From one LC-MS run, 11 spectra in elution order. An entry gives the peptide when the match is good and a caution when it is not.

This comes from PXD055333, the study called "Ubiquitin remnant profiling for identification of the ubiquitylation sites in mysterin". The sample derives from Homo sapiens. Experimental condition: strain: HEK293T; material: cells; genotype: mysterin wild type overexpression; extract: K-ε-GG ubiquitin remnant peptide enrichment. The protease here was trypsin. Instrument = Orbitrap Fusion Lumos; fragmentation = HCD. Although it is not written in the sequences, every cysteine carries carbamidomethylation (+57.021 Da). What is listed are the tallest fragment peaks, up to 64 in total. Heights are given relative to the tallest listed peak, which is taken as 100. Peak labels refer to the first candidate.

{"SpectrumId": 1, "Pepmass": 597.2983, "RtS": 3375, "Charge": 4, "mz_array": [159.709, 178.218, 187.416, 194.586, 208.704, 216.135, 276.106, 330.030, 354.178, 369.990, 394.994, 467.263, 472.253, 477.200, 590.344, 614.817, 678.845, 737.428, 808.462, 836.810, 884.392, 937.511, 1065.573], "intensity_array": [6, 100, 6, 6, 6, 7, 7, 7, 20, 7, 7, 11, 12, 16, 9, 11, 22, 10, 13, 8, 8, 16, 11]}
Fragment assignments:
b(2)-NH3 354.178
b(3) 472.253
y(5) 590.344
y(10)++ 614.817
y(12)++ 678.845
y(6) 737.428
y(7) 808.462
y(8) 937.511
y(9) 1065.573
Top candidate: K(+114.04)QTIDNSQGAYQEAFDISKK isolated at M+1
Probability correct: 0.90
Other candidates: nothing close
Modifications: a diglycine remnant of ubiquitin on K1
Molecular formula: C102H161N29O37
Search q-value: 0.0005
Taxon: Homo sapiens
Residues whose order the peaks leave open: K1-T3, I4-Q8, G9-A10, D16-K20

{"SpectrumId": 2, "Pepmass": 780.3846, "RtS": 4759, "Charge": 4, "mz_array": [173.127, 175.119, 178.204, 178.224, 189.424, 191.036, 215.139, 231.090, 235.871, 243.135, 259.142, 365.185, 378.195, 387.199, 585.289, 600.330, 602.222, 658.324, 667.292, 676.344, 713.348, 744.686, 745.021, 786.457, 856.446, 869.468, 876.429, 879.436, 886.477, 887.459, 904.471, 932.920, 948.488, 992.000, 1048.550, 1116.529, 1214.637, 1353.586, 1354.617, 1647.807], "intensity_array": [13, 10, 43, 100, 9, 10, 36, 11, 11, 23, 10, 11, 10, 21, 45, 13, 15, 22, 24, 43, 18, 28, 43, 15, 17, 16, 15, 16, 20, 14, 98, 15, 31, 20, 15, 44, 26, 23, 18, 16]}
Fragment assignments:
b(7)-H2O++ 378.195
b(7)++ 387.199
y(5) 585.289
b(6)-H2O 658.324
b(6) 676.344
y(7) 713.348
y(20)+++ 744.686
y(20)+++ 13C 745.021
b(8) 886.477
y(20)++ 1116.529
Top candidate: GAK(+114.04)GFTPIPGTIEMLHPWNNEGAPPEDK isolated at M+1
Probability correct: 0.60
Other candidates: nothing close

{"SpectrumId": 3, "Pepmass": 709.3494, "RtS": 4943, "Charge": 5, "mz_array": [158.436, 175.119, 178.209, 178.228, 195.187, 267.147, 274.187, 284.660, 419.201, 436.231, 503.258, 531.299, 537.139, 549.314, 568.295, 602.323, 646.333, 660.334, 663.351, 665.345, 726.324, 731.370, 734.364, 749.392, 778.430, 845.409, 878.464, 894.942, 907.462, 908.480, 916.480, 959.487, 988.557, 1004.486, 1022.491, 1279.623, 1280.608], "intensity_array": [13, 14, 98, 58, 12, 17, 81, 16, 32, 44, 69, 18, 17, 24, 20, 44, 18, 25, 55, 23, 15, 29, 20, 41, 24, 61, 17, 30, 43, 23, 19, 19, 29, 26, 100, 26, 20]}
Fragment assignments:
y(1) 175.119
y(2) 274.187
b(4)-NH3 419.201
b(4) 436.231
y(4) 503.258
b(5)-H2O 531.299
b(5) 549.314
y(10)++ 568.295
y(5) 602.323
b(6)-NH3 646.333
b(6) 663.351
y(6) 749.392
y(8) 907.462
y(9)-H2O 1004.486
y(9) 1022.491
y(12) 1279.623
Top candidate: QHAVINYDASTDEHLVK(+114.04)DLGSLN(+0.98)GTFVNDVR
Probability correct: 0.90
Other candidates: nothing close
Modifications: a diglycine remnant of ubiquitin on K17 and deamidation on N23
Molecular formula: C152H236N44O54
Error: +0.9 ppm
Taxon: Homo sapiens
Residues whose order the peaks leave open: Q1-V4, Y7-L19, G20-S21, G24-T25, N28-D29

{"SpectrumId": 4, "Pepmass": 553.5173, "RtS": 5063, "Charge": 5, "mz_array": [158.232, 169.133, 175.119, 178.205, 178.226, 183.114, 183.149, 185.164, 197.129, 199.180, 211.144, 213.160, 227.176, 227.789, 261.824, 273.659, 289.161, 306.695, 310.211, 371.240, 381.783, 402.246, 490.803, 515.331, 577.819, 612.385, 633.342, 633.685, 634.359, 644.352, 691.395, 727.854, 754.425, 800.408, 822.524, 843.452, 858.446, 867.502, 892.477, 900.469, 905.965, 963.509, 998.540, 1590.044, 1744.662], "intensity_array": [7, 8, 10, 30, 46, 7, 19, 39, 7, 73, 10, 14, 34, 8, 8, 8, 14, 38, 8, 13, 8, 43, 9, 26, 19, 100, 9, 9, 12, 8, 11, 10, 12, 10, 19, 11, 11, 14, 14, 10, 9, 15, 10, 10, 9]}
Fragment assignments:
y(1) 175.119
int. PI-CO 183.149
int. IV-CO 185.164
a(2) 199.180
int. PI 211.144
int. IV 213.160
b(2) 227.176
y(2) 289.161
y(5)++ 306.695
y(3) 402.246
y(4) 515.331
y(5) 612.385
y(7) 822.524
Top candidate: LIVIEEK(+114.04)DVVYK(+114.04)HFPIPLINR
Probability correct: 0.35
Other candidates: nothing close

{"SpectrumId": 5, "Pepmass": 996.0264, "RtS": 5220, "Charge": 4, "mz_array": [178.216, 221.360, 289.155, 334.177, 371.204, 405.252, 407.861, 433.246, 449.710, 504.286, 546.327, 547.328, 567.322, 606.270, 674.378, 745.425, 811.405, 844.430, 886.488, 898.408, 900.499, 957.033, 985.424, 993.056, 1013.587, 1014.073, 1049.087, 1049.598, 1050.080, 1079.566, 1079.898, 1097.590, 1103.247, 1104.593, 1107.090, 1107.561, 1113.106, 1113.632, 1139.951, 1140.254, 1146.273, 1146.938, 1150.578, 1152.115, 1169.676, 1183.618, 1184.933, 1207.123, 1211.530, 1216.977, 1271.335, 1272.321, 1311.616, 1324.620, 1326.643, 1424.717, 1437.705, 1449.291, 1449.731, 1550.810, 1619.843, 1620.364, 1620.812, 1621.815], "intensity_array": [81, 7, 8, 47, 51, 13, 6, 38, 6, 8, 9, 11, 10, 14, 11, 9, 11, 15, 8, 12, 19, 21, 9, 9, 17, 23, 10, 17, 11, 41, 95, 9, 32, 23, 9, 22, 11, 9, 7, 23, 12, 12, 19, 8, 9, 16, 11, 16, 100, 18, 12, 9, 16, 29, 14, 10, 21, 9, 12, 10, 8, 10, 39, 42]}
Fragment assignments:
b(3) 334.177
a(4) 405.252
b(4) 433.246
y(8)++ 449.710
int. YVIQ 504.286
b(5) 546.327
y(11)++ 606.270
b(6) 674.378
b(7) 745.425
y(15)++ 844.430
b(23)+++ 886.488
y(8) 898.408
y(9) 985.424
y(28)+++ 1079.566
y(28)+++ 13C 1079.898
y(29)+++ 1103.247
y(21)++ 1150.578
y(31)+++ 1183.618
y(22)++ 1207.123
y(11) 1211.530
y(12) 1324.620
y(13) 1437.705
y(14) 1550.810
Top candidate: GIYVIQAPK(+114.04)GGQK(+114.04)ISPDTVLHLILPESPGSHEESR
Probability correct: 0.35
Other candidates: nothing close

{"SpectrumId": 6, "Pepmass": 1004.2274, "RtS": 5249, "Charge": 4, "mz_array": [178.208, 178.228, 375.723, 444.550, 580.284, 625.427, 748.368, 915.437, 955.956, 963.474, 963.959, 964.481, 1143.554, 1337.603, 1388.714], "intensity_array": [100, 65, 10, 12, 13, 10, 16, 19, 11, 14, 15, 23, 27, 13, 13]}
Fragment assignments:
y(4) 580.284
b(7) 748.368
y(7) 915.437
y(15)++ 963.474
b(17)++ 963.959
y(9) 1143.554
Top candidate: AGKYEQAIQCYTEAISLCPTEK(+114.04)NVDLSTFYQNR isolated at M+2
Probability correct: 0.60
Other candidates: nothing close

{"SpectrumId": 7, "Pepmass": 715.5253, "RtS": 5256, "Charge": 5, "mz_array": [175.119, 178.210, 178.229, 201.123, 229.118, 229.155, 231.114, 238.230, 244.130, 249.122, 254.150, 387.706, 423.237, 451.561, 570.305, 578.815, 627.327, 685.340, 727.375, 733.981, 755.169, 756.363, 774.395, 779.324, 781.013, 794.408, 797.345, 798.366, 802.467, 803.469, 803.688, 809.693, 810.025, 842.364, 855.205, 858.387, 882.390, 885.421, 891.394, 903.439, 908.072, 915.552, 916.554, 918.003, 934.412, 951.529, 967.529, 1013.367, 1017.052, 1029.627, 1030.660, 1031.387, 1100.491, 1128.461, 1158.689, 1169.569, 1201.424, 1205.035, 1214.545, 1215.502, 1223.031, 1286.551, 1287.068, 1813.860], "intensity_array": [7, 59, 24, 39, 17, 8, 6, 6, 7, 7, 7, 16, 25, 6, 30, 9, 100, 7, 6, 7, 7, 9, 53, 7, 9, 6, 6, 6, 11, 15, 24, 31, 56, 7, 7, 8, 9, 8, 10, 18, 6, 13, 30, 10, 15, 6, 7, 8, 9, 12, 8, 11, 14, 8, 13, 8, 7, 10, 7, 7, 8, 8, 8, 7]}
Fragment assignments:
y(1) 175.119
a(2) 201.123
b(2) 229.118
y(6)++ 387.706
y(3) 423.237
y(4) 570.305
y(5) 627.327
b(12)++ 756.363
y(6) 774.395
b(6) 798.366
b(23)+++ 809.693
b(23)+++ 13C 810.025
y(7)-H2O 885.421
y(7) 903.439
b(23)-H2O++ 1205.035
Top candidate: DIYDKYGK(+114.04)EGLN(+0.98)GGGGGGSHFDSPFEFGFTFR
Probability correct: 0.90
Other candidates: nothing close
Modifications: a diglycine remnant of ubiquitin on K8 and deamidation on N12
Molecular formula: C162H221N41O52
Error: -0.2 ppm
Taxon: Homo sapiens
Residues whose order the peaks leave open: D1-I2, Y3-Y6, G7-N12, G13-S23, P24-F25, T30-F31

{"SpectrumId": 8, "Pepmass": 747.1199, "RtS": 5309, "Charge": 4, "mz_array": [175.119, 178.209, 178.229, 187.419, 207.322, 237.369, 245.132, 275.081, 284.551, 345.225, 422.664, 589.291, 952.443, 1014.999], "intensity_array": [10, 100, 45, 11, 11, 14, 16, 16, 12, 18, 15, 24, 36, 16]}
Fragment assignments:
y(1) 175.119
b(2) 275.081
y(3) 345.225
y(5) 589.291
y(8) 952.443
Top candidate: NCLTNTAK(+114.04)CK(+114.04)ILIFQTDFEDGIR
Probability correct: 0.35
Other candidates: nothing close

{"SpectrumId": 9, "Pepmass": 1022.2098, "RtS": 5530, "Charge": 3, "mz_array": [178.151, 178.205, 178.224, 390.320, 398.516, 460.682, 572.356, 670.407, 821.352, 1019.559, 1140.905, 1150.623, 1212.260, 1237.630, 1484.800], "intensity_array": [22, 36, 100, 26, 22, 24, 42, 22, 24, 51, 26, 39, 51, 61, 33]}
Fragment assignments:
y(5) 572.356
y(9) 1019.559
y(10) 1150.623
y(11) 1237.630
Top candidate: K(+114.04)AVSPLLLTTTNSSEGLSMGNYIGLINR isolated at M+1
Probability correct: 0.60
Other candidates: nothing close

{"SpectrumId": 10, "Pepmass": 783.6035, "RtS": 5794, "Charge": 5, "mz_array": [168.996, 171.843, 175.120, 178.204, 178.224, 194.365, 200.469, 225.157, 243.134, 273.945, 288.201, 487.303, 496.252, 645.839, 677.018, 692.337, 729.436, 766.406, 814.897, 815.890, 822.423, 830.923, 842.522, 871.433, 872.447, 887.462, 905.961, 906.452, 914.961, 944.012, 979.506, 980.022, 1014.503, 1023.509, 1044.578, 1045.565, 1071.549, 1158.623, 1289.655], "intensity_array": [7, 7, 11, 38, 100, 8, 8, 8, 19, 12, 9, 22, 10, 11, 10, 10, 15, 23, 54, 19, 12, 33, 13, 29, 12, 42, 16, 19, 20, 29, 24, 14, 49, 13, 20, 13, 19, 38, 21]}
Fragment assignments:
y(1) 175.120
int. LE 243.134
y(2) 288.201
y(4) 487.303
y(5) 729.436
y(12)++ 766.406
b(15)++ 814.897
y(13)++ 830.923
y(6) 842.522
b(16)++ 871.433
y(14)++ 887.462
b(17)-H2O++ 905.961
b(17)-NH3++ 906.452
b(17)++ 914.961
y(15)++ 944.012
y(16)++ 979.506
b(19)++ 1014.503
y(8) 1044.578
y(9) 1158.623
y(10) 1289.655
Top candidate: IVKPN(+0.98)GEKPDEFESGISQALLELEMNSDLK(+114.04)AQLR
Probability correct: 0.90
Other candidates: nothing close
Modifications: deamidation on N5 and a diglycine remnant of ubiquitin on K30
Molecular formula: C169H277N45O59S
Error: +0.8 ppm
Taxon: Homo sapiens
Residues whose order the peaks leave open: I1-G15, L23-E24, S27-D28, A31-Q32

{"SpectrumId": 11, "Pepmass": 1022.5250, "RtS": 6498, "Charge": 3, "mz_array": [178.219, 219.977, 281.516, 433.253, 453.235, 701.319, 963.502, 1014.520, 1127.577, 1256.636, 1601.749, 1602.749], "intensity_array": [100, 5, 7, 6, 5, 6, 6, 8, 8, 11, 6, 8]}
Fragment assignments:
y(5) 701.319
y(8) 1014.520
y(9) 1127.577
y(10) 1256.636
y(13) 1601.749
y(13) 13C 1602.749
Top candidate: TDLK(+114.04)QGLN(+0.98)GVPILSEEELSLLDEFYK
Probability correct: 0.55
Other candidates: nothing close